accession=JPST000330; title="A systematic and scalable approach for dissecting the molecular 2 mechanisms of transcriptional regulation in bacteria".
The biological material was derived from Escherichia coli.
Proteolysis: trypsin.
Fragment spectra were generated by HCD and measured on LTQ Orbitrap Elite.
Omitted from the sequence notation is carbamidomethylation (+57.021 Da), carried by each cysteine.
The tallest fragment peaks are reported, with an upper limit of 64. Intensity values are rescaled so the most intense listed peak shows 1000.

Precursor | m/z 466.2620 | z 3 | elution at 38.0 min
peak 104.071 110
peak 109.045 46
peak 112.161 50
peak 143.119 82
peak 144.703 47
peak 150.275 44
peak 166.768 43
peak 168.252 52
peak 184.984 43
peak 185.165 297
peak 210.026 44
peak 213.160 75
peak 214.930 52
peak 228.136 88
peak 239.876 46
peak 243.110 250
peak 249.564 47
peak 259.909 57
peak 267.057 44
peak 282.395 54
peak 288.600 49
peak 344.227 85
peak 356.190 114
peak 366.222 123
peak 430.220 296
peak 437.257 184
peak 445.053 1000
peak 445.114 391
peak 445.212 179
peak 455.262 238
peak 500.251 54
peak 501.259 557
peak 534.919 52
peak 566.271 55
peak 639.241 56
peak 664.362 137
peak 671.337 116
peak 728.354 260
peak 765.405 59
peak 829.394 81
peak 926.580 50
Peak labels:
- y4, 430.220
- y5 +A, 501.259
- b2 +VI, 213.160
- b4 +NQ, 455.262
- y4-CH4SO, 366.222
- y8-NH3²⁺, 356.190
- b4-H2O, 437.257
- b8-H2O, 765.405
- a2, 185.165
- internal-GGL, 228.136
Possible identities:
- VINQLTGGLAGM(ox)AK(+8) - 85%
- none of these - 15%
Modified residues: oxidation on M12 and a heavy SILAC label on K14
Molecular formula: C53[13C]6H105N15[15N]2O19S
Calculated monoisotopic mass: 1395.7635 Da
Intensity explained: 36%
Bond coverage: 4 of 13
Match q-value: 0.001
From protein: Dihydrolipoyl dehydrogenase (lpdA, P0A9P2)